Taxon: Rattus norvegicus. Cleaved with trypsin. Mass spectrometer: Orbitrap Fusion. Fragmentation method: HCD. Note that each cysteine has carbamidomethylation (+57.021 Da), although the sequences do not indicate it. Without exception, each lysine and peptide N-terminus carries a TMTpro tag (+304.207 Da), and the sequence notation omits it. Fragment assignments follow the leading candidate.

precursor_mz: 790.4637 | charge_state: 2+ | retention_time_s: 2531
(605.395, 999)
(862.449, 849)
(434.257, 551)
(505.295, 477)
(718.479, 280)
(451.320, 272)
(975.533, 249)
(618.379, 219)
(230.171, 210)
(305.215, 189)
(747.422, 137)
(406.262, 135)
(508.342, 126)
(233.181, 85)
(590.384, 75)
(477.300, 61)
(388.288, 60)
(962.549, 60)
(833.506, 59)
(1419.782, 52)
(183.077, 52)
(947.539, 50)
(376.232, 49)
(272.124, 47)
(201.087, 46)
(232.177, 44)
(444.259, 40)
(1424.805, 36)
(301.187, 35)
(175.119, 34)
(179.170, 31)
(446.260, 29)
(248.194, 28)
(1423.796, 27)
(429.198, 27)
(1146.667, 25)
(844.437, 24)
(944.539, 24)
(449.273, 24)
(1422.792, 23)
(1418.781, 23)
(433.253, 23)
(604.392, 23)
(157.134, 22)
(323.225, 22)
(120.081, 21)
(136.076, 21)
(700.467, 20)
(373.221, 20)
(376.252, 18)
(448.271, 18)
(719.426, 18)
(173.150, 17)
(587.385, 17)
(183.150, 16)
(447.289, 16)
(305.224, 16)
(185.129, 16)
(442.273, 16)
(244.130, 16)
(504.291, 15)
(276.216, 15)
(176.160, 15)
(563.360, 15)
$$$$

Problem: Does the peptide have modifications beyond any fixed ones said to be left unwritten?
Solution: No reportable modification.

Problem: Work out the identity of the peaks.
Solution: 451.32 = y(1), 508.34 = y(2), 605.40 = y(3), 718.48 = y(4), 833.51 = y(5), 962.55 = y(6), 1146.67 = y(8), 434.26 = b(1), 505.30 = b(2), 618.38 = b(3), 747.42 = b(4), 862.45 = b(5), 975.53 = b(6), 587.39 = y(3)-H2O, 700.47 = y(4)-H2O, 944.54 = y(6)-H2O, 844.44 = b(5)-H2O, 406.26 = a(1), 477.30 = a(2), 590.38 = a(3), 719.43 = a(4), 947.54 = a(6), 157.13 = AI-CO internal, 185.13 = AI internal, 429.20 = AIED internal, 305.22 = tag ion

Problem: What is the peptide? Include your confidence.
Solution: {"EAIEDLPGK": "99%"}